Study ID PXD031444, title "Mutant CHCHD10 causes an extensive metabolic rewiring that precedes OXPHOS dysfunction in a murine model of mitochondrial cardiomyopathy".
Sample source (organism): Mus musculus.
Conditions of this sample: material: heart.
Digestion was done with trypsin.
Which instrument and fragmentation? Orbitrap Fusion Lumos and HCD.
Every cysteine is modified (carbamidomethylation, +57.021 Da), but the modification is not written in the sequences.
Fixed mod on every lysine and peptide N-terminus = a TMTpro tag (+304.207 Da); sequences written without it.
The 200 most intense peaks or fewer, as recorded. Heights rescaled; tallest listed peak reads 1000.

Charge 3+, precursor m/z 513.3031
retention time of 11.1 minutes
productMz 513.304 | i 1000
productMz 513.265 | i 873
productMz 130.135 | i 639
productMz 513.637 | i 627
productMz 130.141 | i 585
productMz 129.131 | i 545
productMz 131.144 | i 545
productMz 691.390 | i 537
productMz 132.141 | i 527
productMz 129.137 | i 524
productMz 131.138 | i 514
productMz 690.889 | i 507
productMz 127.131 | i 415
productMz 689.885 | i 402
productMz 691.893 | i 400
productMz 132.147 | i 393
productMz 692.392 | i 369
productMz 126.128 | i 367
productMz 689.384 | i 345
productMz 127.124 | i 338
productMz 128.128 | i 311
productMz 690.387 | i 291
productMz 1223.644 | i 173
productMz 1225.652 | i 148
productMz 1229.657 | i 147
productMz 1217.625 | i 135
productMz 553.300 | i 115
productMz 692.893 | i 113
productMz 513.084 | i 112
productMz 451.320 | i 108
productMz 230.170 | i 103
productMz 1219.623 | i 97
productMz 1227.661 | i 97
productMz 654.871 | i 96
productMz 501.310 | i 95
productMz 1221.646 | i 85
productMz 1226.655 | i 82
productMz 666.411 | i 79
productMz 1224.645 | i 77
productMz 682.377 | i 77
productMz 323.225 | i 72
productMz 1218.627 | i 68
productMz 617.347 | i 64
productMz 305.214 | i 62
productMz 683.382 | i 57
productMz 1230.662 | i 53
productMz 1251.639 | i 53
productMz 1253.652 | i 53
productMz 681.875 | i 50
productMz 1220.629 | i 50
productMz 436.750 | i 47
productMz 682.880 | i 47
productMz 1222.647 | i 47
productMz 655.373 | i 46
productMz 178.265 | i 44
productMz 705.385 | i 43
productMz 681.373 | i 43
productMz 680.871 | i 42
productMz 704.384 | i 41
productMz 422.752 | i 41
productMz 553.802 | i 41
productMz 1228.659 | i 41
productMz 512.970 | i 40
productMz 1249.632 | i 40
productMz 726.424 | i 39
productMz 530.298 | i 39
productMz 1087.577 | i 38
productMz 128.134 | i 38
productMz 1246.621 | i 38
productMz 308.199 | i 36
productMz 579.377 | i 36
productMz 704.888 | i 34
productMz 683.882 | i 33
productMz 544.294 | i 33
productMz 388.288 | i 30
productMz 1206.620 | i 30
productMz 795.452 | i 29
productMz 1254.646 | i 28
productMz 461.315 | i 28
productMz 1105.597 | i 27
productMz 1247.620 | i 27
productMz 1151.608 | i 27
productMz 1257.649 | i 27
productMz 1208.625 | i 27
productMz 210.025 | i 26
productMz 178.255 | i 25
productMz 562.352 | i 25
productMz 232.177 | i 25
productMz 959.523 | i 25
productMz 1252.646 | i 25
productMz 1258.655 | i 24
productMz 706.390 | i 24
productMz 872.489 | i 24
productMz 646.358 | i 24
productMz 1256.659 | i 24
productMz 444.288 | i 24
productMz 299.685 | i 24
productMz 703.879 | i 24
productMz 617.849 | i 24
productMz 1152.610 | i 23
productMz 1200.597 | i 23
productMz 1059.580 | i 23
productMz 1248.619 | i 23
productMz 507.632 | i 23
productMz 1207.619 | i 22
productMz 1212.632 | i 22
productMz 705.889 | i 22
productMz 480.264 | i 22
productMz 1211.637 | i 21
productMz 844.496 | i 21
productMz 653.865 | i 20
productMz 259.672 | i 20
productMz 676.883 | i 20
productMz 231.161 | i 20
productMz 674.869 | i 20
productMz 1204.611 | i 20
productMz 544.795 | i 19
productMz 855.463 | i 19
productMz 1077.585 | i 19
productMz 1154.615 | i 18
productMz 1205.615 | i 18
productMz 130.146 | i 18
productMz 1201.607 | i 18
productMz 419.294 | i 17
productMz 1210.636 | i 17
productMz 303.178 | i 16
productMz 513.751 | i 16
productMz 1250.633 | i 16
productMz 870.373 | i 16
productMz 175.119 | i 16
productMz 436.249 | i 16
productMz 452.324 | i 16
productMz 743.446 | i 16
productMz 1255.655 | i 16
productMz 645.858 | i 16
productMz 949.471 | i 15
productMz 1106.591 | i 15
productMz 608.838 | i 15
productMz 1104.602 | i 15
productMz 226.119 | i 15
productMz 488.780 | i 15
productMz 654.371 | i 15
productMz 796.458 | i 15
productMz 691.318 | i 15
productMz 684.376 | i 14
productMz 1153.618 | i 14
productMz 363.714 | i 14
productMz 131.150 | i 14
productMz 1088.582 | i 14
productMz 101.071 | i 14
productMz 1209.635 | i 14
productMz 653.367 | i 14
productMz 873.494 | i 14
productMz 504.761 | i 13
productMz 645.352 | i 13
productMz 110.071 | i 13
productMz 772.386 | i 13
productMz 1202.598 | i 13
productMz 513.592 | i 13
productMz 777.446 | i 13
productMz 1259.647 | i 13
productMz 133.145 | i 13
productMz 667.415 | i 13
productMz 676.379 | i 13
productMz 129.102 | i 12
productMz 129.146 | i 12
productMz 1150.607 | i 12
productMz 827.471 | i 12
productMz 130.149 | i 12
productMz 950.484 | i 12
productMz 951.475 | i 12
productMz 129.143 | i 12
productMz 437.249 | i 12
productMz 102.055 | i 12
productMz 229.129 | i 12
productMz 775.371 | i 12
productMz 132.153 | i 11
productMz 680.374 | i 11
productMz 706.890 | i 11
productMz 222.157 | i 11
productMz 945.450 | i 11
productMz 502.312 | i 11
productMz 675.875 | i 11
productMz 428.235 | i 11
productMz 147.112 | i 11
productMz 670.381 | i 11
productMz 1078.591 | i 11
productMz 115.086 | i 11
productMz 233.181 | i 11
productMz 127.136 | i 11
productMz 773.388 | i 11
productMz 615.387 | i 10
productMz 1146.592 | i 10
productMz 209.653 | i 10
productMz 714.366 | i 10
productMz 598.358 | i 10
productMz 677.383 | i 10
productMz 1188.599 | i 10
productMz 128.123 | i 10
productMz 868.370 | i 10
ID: RGPQESQK
Est. probability: 99%
Mods: only the fixed ones | Molecular formula: C53[13C]14H114N16[15N]4O20 | Calculated mass: 1536.8869 Da | Error: +0.3 ppm | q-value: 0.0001 | Source protein: F-box only protein 40 (Fbxo40, P62932) | Protein positions: 268-275 | Order taken from the database: none
Assignments:
y_1: 451.32
y_2: 579.38
y_3: 666.41
y_4: 795.45
y_7: 1077.59
b_1: 461.32
b_1(2+): 231.16
b_2(2+): 259.67
b_3: 615.39
b_3(2+): 308.20
b_4: 743.45
b_5: 872.49
b_5(2+): 436.75
b_6: 959.52
b_6(2+): 480.26
b_7: 1087.58
b_7(2+): 544.29
y_2-NH3: 562.35
y_4-H2O: 777.45
y_7-H2O: 1059.58
b_2-NH3: 501.31
b_3-NH3: 598.36
b_3-NH3(2+): 299.69
b_4-NH3: 726.42
b_4-NH3(2+): 363.71
b_5-NH3: 855.46
b_5-NH3(2+): 428.24
a_5: 844.50
prec-NH3(3+): 507.63
prec(3+): 513.30
Imm-Q: 101.07
Imm-E: 102.06
intact tag: 305.21
tag reporter: 126.13
tag reporter: 127.12
tag reporter: 127.13
tag reporter: 127.14
tag reporter: 128.12
tag reporter: 128.13
tag reporter: 128.13
tag reporter: 129.13
tag reporter: 129.14
tag reporter: 129.14
tag reporter: 129.15
tag reporter: 130.14
tag reporter: 130.14
tag reporter: 130.15
tag reporter: 131.14
tag reporter: 131.14
tag reporter: 131.15
tag reporter: 132.14
tag reporter: 132.15
tag reporter: 132.15
tag reporter: 133.15
b_5(2+) isotope: 437.25
y_1 isotope: 452.32
b_2-NH3 isotope: 502.31
prec(3+) isotope: 513.64
b_7(2+) isotope: 544.80
y_3 isotope: 667.42
y_4 isotope: 796.46
b_5 isotope: 873.49
y_7 isotope: 1078.59
b_7 isotope: 1088.58